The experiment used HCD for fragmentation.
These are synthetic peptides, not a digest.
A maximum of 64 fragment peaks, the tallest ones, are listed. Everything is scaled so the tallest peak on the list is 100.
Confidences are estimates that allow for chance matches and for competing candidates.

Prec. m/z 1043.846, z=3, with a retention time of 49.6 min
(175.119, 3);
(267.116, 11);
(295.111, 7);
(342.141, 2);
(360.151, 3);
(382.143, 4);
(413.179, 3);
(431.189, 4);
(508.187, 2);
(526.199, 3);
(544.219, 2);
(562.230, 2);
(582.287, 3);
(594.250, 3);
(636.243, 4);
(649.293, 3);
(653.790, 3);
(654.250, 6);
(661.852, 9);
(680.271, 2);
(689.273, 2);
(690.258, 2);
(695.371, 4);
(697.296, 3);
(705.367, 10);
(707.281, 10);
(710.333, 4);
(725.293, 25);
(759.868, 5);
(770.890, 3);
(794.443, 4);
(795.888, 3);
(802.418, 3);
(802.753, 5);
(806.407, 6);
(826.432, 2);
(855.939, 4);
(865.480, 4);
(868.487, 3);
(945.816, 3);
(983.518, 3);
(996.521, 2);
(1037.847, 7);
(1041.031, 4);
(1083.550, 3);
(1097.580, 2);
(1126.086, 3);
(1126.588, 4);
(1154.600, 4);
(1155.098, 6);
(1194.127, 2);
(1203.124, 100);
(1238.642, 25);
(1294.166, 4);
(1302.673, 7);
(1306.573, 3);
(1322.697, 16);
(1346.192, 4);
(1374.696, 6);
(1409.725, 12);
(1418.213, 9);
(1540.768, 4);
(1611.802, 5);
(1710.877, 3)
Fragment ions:
175.12,y1+ +R
868.49,y7+
983.52,y8+ +D
1322.70,y11+ +PEL
661.85,y11++
1409.73,y12+ +S
705.37,y12++
1540.77,y13+ +M
770.89,y13++
1611.80,y14+ +A
806.41,y14++
1710.88,y15+ +V
855.94,y15++
1041.03,y18++ +QEI
1097.58,y19++ +I
1126.09,y20++ +G
1154.60,y21++ +G
1203.12,y22++ +P
1238.64,y23++ +A
1302.67,y24++ +Q
1346.19,y25++ +S
1374.70,y26++ +G
1418.21,y27++ +S
945.82,y27+++
295.11,b2+ +MY
382.14,b3+ +S
526.20,b5+ +GS
654.25,b6+ +Q
725.29,b7+ +A
1306.57,b13+
1194.13,y22-H2O++
1294.17,y24-NH3++
508.19,b5-H2O+
636.24,b6-H2O+
707.28,b7-H2O+
267.12,a2+
697.30,a7+
1037.85,precursor-H2O+++
360.15,int(SGSQ)
582.29,int(PGGIQE)
1126.59,y20++ iso1
1155.10,y21++ iso1
Interpretation: MYSGSQAPGGIQEIVAMSPELDTYSITKR, probability 99%
Modifications: none
Formula: C135H217N35O46S2
Calculated mass: 3128.5158 Da
Explained intensity: 84%
Backbone bonds with an ion: 19 of 28
Measured neutral mass: 3128.516 Da
Residues the ladder does not order: M1-Y2, Q12-E13, P19-L21, T23-K28